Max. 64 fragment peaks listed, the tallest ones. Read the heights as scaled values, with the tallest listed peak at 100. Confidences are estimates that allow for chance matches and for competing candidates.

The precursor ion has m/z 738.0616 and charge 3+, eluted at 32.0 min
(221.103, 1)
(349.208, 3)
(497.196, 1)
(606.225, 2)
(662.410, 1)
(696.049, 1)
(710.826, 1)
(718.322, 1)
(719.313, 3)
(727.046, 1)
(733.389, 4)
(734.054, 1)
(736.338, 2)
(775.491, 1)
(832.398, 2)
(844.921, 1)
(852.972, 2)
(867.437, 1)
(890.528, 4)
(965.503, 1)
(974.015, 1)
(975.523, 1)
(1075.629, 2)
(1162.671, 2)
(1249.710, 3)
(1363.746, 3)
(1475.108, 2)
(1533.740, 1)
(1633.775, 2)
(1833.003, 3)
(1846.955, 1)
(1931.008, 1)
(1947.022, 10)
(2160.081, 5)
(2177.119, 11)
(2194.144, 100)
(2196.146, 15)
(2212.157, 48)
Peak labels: 349.208: y3; 606.225: b5-NH3; 662.410: y6; 710.826: b12-NH3^2+; 718.322: b6-H2O; 719.313: b6-NH3; 736.338: b6; 775.491: y7; 832.398: b7-NH3; 852.972: y15^2+; 867.437: b15-NH3^2+; 890.528: y8; 965.503: y17-NH3^2+; 974.015: y17^2+; 1075.629: y9; 1162.671: y10; 1249.710: y11; 1363.746: y12; 1533.740: b13-NH3; 1633.775: b14-H2O; 1833.003: y16; 1846.955: b16-NH3; 1947.022: y17; 2212.157: parent
First choice: QHNQDLINSSK(+57.02)DLTVLTTK
Assignment confidence: fairly confident, 90%
Modifications: carbamidomethylation on K11
Calculated monoisotopic mass: 2211.1495 Da
Error: +6.1 ppm
Matched intensity: 41%
Cleavages seen: 12 of 18
Observed mass: 2211.163 Da

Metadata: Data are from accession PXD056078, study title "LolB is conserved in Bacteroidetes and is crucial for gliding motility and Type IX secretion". The sample under study is from Flavobacterium johnsoniae. Protein cleavage by trypsin. Acquired on timsTOF Pro.